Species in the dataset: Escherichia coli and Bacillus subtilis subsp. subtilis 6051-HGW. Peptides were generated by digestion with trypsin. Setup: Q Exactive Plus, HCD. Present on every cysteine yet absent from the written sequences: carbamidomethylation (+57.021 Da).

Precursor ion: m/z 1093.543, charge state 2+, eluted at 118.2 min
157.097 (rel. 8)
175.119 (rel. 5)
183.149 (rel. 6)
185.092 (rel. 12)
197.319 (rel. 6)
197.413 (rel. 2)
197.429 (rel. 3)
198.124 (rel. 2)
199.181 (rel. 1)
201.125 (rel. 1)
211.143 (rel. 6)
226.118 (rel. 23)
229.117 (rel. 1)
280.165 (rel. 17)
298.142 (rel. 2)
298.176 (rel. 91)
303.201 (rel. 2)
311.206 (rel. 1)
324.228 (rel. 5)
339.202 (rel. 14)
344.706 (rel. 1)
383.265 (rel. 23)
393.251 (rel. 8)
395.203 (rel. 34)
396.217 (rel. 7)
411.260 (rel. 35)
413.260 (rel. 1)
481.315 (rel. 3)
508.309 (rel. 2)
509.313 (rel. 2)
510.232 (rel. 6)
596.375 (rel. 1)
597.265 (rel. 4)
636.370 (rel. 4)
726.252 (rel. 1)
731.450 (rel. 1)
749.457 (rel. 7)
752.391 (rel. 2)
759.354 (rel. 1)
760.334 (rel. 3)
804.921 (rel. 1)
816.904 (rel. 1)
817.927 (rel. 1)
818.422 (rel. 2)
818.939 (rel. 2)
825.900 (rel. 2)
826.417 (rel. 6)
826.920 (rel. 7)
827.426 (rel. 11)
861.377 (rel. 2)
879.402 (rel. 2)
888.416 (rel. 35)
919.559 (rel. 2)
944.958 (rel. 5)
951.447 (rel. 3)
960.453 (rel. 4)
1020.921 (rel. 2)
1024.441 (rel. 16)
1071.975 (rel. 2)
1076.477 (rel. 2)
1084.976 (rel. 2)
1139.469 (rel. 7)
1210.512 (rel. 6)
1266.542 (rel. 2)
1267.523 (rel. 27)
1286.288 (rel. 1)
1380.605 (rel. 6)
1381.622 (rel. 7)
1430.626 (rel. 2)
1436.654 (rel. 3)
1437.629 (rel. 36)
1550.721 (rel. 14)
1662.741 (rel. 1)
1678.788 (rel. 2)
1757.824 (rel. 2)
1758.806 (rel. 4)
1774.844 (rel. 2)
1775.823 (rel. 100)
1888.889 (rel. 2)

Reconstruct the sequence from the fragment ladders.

Precursor m/z 1093.543 at 2+ works out to 2185.071 Da neutral mass.

Here is the y series, read from the C-terminus and starting from water plus a proton (19.018):
y1 175.119: +156.101 = R
y3 395.203: +220.084 = a gap that may be G + Y (this step gives no order)
y4 510.232: +115.029 = a mass that would fit D
y5 597.265: +87.033 = S
y6 760.334: +163.069 = Y
y7 861.377: +101.043 = T
y8 1024.441: +163.064 = Y
y9 1139.469: +115.028 = D
y10 1210.512: +71.043 = A
y11 1267.523: +57.011 = G
y12 1380.605: +113.082 = L/I
y13 1437.629: +57.024 = G
y14 1550.721: +113.092 = L/I
y15 1678.788: +128.067 = Q
y16 1775.823: +97.035 = P
y17 1888.889: +113.066 = L/I
Spacing between the final y ion and MH+: 297.19 = an open gap

Take a proton (1.007) as the start and read the b series from the N-terminus:
b2 185.092: +184.085 = a gap that may be P + S (this step gives no order)
b3 298.176: +113.084 = L/I
b4 411.260: +113.084 = L/I
b5 508.309: +97.049 = P
b6 636.370: +128.061 = Q
b7 749.457: +113.087 = L/I
b9 919.559: +170.102 = a gap that may be A + V, or G + L/I (this step gives no order)

Putting the steps together: [184.085]LLPQLGLGADYTYS[115.029][220.084]R. This is not a full sequence. L stands for leucine or isoleucine, which have the same mass.

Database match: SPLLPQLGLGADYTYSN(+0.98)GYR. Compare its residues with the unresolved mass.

184.085 = SP (calculated 184.085)
115.029 = N(+0.98) (calculated 115.027)
220.084 = GY (calculated 220.085)
Its calculated mass is 2185.069 Da, and the precursor gives 2185.071.

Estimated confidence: 99%
Assignments: 1775.82 -> y16; 298.18 -> b3; 1437.63 -> y13; 411.26 -> b4; 888.42 -> y16²⁺; 395.20 -> y3; 1267.52 -> y11; 226.12 -> int. PQ; 383.27 -> a4; 280.17 -> b3-H2O; 1024.44 -> y8; 1550.72 -> y14; 339.20 -> int. LPQ; 185.09 -> b2; 393.25 -> b4-H2O; 157.10 -> a2; 749.46 -> b7; 1139.47 -> y9; 1380.61 -> y12; 1210.51 -> y10; 510.23 -> y4; 211.14 -> int. PL; 183.15 -> int. PL-CO; 324.23 -> int. PLL; 175.12 -> y1; 944.96 -> y17²⁺; 1758.81 -> y16-NH3; 597.27 -> y5; 636.37 -> b6; 760.33 -> y6; 1757.82 -> y16-H2O; 879.40 -> y16-H2O²⁺; 919.56 -> b9; 1888.89 -> y17; 198.12 -> int. PQ-CO; 1774.84 -> b17-NH3; 1678.79 -> y15; 861.38 -> y7; 508.31 -> b5; 731.45 -> b7-H2O